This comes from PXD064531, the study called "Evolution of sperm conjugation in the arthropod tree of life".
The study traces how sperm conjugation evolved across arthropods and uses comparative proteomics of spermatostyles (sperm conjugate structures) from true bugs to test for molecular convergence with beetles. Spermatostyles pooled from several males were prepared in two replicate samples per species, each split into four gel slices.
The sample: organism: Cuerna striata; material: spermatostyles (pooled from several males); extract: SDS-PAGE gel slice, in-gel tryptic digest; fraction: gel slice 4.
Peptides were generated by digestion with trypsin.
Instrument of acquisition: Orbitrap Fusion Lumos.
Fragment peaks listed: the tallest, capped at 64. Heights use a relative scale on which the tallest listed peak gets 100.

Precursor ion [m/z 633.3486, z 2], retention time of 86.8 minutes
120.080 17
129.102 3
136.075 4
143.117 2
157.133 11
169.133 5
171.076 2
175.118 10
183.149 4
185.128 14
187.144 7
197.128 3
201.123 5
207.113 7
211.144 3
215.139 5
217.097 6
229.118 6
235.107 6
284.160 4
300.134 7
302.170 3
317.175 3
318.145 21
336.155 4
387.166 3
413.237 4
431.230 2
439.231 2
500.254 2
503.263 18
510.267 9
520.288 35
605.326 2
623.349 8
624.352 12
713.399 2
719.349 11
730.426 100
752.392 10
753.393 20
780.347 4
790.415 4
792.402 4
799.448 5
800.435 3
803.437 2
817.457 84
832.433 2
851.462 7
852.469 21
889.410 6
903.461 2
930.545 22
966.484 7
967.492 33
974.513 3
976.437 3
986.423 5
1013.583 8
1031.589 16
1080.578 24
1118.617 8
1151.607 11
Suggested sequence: FSTLSPIPTFR - 0.99
Mods: none | Elemental formula: C60H92N14O16 | Bonds covered: 7 of 10 | Source protein: Malonyl-CoA decarboxylase C-terminal domain-containing protein (g.17887, A0A1B6GPL9) | Protein positions: 369-379
What each peak is:
y1: 175.118
y4: 520.288
y6: 730.426
y7: 817.457
y8: 930.545
y9: 1031.589
y10: 1118.617
b2: 235.107
b3: 336.155
y4-NH3: 503.263
y6-NH3: 713.399
y7-H2O: 799.448
y7-NH3: 800.435
y9-H2O: 1013.583
b2-H2O: 217.097
b3-H2O: 318.145
b4-H2O: 431.230
a2: 207.113
int(PI-CO): 183.149
int(TL-CO): 187.144
int(TL-H2O): 197.128
int(LS): 201.123
int(PI): 211.144
int(TL): 215.139
int(STL-H2O): 284.160
int(STL): 302.170
imm(F): 120.080
Apparently also in the isolation window: LALDVEIATYR (2+), giving b2 185.128, b4 413.237, y3 439.231, y4 510.267, y5 623.349, y6 752.392, y7 851.462, y8 966.484